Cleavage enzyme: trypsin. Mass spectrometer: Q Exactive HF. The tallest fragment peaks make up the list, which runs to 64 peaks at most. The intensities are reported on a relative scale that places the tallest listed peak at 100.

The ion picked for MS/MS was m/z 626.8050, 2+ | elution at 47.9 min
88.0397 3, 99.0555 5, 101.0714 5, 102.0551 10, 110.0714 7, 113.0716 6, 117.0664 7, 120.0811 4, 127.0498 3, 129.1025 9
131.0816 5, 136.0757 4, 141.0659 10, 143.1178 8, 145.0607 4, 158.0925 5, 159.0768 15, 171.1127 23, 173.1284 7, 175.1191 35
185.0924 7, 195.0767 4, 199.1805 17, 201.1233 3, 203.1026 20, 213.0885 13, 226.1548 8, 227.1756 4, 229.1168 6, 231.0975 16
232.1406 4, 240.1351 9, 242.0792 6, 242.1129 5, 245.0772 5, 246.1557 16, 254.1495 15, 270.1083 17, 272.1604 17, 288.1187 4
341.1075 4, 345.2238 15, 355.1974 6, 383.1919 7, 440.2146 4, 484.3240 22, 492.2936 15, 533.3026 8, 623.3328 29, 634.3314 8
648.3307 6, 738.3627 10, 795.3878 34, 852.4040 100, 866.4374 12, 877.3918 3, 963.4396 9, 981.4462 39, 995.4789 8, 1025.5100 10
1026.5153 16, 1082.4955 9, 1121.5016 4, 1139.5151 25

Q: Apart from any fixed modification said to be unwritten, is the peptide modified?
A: No, nothing to report.

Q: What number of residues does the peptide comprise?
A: Residue count: 12.

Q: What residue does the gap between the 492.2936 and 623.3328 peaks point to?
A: The gap is 131.0392, which matches methionine (M), residue mass 131.0405.

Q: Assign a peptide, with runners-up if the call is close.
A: LGTEGGDMFVAR
ID confidence: confident

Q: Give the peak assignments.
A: immonium D at 88.0397, immonium E at 102.0551, immonium F at 120.0811, int. GT-CO at 131.0816, int. GT-H2O at 141.0659, a2 at 143.1178, y1-NH3 at 158.0925, int. GT at 159.0768, b2 at 171.1127, y1 at 175.1191, int. TE-CO at 203.1026, int. TE-H2O at 213.0885, int. TE at 231.0975, y2 at 246.1557, b3-H2O at 254.1495, int. GTE-H2O at 270.1083, b3 at 272.1604, int. GTE at 288.1187, y3 at 345.2238, b4-H2O at 383.1919, b5-H2O at 440.2146, y4 at 492.2936, y5 at 623.3328, y6 at 738.3627, y7 at 795.3878, y8 at 852.4040, y9-H2O at 963.4396, y9 at 981.4462, y10 at 1082.4955, y11-H2O at 1121.5016, y11 at 1139.5151

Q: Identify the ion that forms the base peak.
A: The ion y8 gives the peak at m/z 852.4040; it corresponds to the last 8 residues (GGDMFVAR), charge 1+.